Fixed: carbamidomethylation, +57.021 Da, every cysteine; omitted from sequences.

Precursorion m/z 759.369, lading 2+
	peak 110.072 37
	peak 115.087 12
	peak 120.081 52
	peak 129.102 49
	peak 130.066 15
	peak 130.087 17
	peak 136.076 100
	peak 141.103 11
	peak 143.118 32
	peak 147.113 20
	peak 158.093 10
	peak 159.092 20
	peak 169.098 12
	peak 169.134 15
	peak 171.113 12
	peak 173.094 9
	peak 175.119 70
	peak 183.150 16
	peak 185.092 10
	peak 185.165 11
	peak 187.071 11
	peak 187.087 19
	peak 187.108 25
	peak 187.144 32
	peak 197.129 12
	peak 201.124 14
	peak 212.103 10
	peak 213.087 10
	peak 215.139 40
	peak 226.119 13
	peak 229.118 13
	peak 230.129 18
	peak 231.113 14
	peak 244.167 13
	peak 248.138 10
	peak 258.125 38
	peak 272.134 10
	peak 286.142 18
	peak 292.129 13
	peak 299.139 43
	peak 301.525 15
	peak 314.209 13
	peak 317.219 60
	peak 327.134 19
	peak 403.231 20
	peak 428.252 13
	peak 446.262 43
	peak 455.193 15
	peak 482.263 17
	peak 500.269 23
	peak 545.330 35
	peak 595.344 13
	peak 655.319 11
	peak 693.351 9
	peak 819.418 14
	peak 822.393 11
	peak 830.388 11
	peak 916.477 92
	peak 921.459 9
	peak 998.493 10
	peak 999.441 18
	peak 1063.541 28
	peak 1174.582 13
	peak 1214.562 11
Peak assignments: y1 +R = 175.119, y3 +ID = 403.231, y7 = 819.418, y8 +P = 916.477, y9 +F = 1063.541, b2 +YY = 327.134, b3 +Q = 455.193, y1-NH3 = 158.093, y2-H2O = 272.134, y10-NH3 = 1174.582, a2 = 299.139, internal-PST = 286.142, immonium F = 120.081, immonium Y = 136.076
Rank 1: YYQFPSTLDIDR
Assignment confidence: 99%
Modifications: none
Elemental formula: C70H100N16O22
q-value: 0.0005
Measured neutral mass: 1516.723 Da

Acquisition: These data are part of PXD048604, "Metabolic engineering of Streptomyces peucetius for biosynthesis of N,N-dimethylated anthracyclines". Source species: Streptomyces peucetius subsp. caesius. Protein cleavage by trypsin. Note that the data were acquired on Q Exactive HF with HCD fragmentation.